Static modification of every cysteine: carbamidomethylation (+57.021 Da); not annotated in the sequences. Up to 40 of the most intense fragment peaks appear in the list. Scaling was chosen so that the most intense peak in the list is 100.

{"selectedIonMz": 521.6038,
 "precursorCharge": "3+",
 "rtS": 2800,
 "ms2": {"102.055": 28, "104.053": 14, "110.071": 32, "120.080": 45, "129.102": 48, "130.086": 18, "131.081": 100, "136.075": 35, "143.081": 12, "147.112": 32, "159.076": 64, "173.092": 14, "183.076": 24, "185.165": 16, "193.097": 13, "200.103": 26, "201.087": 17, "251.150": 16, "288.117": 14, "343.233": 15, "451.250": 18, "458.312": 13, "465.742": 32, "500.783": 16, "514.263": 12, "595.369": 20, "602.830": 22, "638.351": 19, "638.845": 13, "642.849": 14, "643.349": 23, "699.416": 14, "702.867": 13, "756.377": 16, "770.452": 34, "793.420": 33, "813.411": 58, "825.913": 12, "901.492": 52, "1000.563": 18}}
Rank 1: SAEAGFVMANNKPVK
Estimated confidence: near certain, 99%
Mods: none; Precursor error: -1.7 ppm; Explained intensity: 62%; Cleavages seen: 9 of 14; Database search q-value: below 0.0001; Stretches of unproven order: S1-A2, G5-F6, N10-K12, P13-V14
Matched peaks:
m/z 147.112: y1
m/z 343.233: y3
m/z 699.416: y6
m/z 770.452: y7
m/z 901.492: y8
m/z 451.250: y8++
m/z 1000.563: y9
m/z 500.783: y9++
m/z 602.830: y11++
m/z 638.351: y12++
m/z 702.867: y13++
m/z 159.076: b2
m/z 288.117: b3
m/z 129.102: y1-H2O
m/z 130.086: y1-NH3
m/z 131.081: a2
m/z 173.092: int AE-CO
m/z 183.076: int AE-H2O
m/z 201.087: int AE
m/z 102.055: imm E
m/z 104.053: imm M
m/z 120.080: imm F

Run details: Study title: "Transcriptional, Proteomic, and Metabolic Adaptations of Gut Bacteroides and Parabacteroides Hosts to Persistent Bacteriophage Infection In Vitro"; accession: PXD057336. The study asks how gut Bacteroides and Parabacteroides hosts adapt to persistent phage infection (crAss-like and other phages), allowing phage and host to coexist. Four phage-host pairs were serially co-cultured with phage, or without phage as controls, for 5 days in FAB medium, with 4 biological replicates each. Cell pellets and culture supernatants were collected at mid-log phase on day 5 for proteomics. Protease: trypsin. For these measurements the instrument was Orbitrap Exploris 480 and fragmentation was done by HCD.